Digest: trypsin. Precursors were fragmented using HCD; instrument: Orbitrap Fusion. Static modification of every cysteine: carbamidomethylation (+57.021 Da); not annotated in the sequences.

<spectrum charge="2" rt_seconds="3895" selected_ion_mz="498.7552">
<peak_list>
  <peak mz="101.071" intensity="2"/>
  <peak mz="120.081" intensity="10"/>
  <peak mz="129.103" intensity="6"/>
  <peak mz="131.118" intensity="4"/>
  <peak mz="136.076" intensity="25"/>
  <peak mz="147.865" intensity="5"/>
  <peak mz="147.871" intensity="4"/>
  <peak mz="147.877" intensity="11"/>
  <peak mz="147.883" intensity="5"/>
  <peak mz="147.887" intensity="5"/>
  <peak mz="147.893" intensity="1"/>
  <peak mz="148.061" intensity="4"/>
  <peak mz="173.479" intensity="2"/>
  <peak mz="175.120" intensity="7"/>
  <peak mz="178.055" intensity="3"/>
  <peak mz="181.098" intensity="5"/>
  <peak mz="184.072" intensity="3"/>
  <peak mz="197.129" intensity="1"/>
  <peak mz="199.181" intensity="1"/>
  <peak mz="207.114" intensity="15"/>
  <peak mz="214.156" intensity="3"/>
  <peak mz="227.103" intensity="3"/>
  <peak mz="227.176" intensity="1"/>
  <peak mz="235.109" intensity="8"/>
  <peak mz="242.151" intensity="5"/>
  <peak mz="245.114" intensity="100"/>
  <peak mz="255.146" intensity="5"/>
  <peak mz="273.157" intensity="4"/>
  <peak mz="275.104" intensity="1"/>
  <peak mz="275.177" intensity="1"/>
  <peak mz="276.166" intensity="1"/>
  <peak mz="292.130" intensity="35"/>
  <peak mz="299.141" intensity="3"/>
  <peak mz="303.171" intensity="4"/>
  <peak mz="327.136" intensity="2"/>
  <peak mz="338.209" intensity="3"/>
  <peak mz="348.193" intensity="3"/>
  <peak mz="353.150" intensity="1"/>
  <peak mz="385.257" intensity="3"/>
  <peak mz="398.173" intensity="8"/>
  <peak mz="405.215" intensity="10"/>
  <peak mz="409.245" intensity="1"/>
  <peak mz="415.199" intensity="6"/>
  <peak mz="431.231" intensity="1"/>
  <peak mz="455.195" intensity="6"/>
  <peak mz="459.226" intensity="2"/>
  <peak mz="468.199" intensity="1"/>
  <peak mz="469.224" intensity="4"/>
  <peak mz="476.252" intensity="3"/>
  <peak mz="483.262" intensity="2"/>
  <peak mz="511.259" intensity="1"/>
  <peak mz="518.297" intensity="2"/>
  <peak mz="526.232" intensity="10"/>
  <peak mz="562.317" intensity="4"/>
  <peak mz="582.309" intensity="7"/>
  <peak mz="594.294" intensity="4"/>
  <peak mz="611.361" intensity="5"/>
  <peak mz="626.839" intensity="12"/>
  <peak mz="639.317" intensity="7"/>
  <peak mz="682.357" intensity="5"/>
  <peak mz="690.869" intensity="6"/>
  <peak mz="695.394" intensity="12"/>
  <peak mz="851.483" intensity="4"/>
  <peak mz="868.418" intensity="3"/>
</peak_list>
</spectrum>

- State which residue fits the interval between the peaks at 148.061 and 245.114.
  The distance between the peaks is 97.053, which fits the residue mass of proline (P), 97.053.

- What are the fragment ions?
  101.071 imm. Q, 136.076 imm. Y, 148.061 y(1), 199.181 II-CO internal, 207.114 a(2), 214.156 QI-CO internal, 227.103 y(2)-H2O, 227.176 II internal, 235.109 b(2), 242.151 QI internal, 245.114 y(2), 292.130 YQ internal, 299.141 YY-CO internal, 327.136 YY internal, 398.173 b(3), 405.215 YQI internal, 455.195 YYQ internal, 518.297 YQII internal, 526.232 b(4), 639.317 b(5)

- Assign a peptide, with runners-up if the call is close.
  AYYQIIPE, 99%

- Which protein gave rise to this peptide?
  Adenylyl-sulphate reductase, alpha subunit (aprA, Q72DT2), residues 657 to 664.

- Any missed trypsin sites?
  It has none.

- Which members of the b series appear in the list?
  b2, b3, b4 and b5.